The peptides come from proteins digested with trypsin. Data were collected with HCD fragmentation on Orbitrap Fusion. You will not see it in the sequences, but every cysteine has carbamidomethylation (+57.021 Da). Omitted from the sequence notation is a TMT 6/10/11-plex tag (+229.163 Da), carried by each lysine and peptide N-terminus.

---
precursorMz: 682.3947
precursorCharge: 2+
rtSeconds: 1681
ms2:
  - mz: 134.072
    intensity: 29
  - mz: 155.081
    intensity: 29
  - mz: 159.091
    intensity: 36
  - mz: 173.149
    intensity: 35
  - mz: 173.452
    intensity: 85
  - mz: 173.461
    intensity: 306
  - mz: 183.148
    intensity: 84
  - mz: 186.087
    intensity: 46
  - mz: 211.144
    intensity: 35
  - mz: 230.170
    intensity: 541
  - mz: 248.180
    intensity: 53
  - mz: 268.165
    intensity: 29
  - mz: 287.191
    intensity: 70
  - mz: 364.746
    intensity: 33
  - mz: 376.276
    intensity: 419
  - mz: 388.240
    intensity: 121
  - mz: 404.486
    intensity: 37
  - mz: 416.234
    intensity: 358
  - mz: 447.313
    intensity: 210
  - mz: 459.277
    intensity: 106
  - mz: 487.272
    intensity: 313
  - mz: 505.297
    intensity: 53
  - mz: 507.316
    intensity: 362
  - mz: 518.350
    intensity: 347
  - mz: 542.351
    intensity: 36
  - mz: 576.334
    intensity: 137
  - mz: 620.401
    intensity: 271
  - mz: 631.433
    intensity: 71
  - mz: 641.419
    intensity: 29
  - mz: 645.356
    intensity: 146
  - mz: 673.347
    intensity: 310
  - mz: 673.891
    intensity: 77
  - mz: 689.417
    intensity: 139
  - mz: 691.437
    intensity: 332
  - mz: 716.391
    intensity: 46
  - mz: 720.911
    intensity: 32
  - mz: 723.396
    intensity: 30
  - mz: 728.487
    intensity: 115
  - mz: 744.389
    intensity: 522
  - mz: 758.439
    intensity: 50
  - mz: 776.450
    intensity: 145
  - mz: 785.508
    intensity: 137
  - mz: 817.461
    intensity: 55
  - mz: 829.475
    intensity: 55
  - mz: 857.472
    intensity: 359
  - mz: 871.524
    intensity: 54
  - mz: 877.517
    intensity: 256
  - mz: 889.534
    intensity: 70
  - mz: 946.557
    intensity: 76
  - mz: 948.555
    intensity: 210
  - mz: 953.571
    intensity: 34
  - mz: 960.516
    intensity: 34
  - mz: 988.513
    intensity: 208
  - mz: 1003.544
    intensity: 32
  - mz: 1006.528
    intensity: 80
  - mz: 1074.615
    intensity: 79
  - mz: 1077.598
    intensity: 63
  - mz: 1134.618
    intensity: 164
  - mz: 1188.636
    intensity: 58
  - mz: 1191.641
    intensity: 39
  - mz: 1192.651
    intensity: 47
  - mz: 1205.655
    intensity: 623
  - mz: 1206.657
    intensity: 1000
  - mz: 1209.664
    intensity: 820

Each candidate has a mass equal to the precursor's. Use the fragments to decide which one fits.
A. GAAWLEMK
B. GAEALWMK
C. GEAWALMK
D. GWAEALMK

C. Ion matches (b and y): 6 for A, 8 for B, 14 for C and 10 for D.

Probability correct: 99%
Labelled peaks: 230.170 is intact tag; 744.389 is b5; 376.276 is y1; 507.316 is y2; 857.472 is b6; 416.234 is b2; 691.437 is y4; 487.272 is b3; 673.347 is b4; 620.401 is y3; 877.517 is y5; 948.555 is y6; 988.513 is b7; 645.356 is a4; 388.240 is a2; 459.277 is a3; 287.191 is b1; 1077.598 is y7; 829.475 is a6; 716.391 is a5; 159.091 is imm W; 960.516 is a7